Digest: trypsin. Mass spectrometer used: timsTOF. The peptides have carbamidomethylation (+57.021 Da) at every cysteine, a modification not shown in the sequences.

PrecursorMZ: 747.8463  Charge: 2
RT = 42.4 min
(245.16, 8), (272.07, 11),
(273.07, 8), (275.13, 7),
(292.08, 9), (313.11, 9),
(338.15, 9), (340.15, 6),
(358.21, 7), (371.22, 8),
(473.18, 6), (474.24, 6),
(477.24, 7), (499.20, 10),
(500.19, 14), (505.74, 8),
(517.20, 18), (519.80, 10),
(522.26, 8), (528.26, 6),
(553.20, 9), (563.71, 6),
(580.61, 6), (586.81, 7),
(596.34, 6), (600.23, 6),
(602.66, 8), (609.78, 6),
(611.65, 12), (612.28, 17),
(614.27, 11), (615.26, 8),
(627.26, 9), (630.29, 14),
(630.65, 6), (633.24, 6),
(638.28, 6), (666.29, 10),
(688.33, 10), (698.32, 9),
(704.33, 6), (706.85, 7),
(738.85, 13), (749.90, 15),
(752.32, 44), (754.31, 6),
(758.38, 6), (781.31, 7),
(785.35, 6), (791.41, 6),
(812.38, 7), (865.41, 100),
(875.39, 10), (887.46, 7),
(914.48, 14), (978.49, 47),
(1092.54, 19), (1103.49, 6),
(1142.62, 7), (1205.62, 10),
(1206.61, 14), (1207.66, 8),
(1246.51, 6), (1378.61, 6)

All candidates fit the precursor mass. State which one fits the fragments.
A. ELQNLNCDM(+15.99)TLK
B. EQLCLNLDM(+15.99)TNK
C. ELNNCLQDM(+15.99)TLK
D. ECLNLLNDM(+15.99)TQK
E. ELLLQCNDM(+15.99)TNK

D - ECLNLLNDM(+15.99)TQK.

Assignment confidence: 0.99
Interpreted peaks:
272.07 → b2-H2O
358.21 → y3-H2O
499.20 → b4-H2O
517.20 → b4
612.28 → b5-H2O
630.29 → b5
638.28 → y5
688.33 → y6-CH4SO
738.85 → p-H2O^2
752.32 → y6
865.41 → y7
978.49 → y8
1092.54 → y9
1205.62 → y10